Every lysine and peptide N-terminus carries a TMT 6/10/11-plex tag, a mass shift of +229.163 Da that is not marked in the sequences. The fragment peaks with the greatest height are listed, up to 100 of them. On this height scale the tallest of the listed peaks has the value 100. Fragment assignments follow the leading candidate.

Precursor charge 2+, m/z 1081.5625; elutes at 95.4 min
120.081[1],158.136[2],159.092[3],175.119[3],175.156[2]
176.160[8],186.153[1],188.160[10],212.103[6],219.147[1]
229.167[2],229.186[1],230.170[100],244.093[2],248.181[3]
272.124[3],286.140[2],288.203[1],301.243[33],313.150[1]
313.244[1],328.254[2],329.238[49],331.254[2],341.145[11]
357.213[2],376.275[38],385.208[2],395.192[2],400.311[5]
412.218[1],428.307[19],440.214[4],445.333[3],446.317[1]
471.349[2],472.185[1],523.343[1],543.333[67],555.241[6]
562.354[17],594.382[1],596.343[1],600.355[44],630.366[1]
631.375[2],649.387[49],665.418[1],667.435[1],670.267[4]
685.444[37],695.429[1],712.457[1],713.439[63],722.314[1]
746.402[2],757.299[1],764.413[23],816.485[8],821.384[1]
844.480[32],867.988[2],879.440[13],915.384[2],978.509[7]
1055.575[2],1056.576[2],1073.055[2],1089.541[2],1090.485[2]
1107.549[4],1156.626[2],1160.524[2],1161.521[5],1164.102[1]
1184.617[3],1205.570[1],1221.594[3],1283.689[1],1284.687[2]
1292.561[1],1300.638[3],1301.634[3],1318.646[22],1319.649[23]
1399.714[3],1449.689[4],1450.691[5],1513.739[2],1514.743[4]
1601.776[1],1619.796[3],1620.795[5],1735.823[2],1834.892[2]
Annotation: 159.09 is Imm-W; 212.10 is internal PN; 230.17 is intact tag; 244.09 is internal NE; 272.12 is internal VDG; 286.14 is internal DGL; 301.24 is a1; 329.24 is b1; 341.15 is internal PNE; 376.28 is y1; 385.21 is internal VDGL; 400.31 is a2; 428.31 is b2; 440.21 is internal PNEV; 472.19 is internal MPNE; 543.33 is b3; 555.24 is internal PNEVD; 562.35 is y2; 600.36 is b4; 631.38 is y3-18; 649.39 is y3; 670.27 is internal PNEVDD; 685.44 is a5; 695.43 is b5-18; 713.44 is b5; 746.40 is y4-18; 764.41 is y4; 816.49 is a6; 844.48 is b6; 879.44 is y5; 978.51 is y6; 1055.58 is b8; 1073.06 is precursor-17^2; 1089.54 is y7-18; 1107.55 is y7; 1156.63 is a9; 1184.62 is b9; 1221.59 is y8; 1283.69 is b10; 1284.69 is b10+i; 1300.64 is y9-18; 1301.63 is y9-18+i; 1318.65 is y9; 1319.65 is y9+i; 1449.69 is y10; 1450.69 is y10+i; 1513.74 is b12; 1601.78 is y12-18; 1619.80 is y12; 1620.80 is y12+i
Shortlist:
1) VVDGLMPNEVDDSWK (confidence 99%)
PTMs: only the fixed ones
Precursor mass error: -1.2 ppm
Bonds covered: 14 of 14
Source protein: Copia protein (GIP, P04146)
Position in protein: 35-49
Neutral mass: 2161.110 Da
Residues the ladder does not order: none

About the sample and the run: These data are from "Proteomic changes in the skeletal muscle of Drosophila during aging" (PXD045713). Source species: Drosophila melanogaster. Sample conditions: run type: fraction series; strain: w1118; material: thorax (skeletal muscle), male; mixed conditions: age 1 week and 8 weeks; fraction: 14. The enzyme used for digestion was trypsin. The peptide ions were fragmented by HCD; the mass spectrometer was Orbitrap Fusion.